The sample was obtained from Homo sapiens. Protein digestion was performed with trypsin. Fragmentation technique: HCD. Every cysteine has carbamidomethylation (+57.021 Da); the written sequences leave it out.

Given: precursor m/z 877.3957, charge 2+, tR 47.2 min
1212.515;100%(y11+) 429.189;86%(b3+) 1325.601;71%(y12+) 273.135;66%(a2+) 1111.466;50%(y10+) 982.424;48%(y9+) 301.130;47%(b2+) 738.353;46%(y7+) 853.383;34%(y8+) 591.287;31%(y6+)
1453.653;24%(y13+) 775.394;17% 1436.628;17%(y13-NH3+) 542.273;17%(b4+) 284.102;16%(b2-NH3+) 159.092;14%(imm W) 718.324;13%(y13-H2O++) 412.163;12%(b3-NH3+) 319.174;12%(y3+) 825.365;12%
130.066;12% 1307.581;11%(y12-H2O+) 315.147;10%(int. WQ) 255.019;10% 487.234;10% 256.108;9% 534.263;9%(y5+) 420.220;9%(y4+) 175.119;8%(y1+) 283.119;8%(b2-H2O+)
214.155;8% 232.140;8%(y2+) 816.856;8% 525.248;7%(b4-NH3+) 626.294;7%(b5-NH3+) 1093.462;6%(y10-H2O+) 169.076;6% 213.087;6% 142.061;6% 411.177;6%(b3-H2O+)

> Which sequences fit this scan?
NWQLTEEDFGNTSGR
Conf.: 0.99

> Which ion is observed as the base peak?
You are looking at y11+ at m/z 1212.515, which corresponds to the last 11 residues (TEEDFGNTSGR), charge 1+.

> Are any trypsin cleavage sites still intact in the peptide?
None were missed.